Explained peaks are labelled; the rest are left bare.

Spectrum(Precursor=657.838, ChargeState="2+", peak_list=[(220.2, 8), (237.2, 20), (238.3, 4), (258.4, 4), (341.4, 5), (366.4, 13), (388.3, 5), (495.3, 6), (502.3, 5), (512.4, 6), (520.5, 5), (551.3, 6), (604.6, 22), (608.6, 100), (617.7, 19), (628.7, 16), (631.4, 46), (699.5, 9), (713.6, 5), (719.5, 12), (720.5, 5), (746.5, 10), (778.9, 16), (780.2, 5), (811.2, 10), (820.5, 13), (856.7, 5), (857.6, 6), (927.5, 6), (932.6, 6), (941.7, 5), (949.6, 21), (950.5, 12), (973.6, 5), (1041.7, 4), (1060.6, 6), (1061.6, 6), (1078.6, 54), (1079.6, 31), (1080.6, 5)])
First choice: no peptide assigned
Observed mass: 1313.661 Da

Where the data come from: Digest: trypsin. MS instrument: LTQ Orbitrap Velos. Fragment tolerance: 0.5 m/z.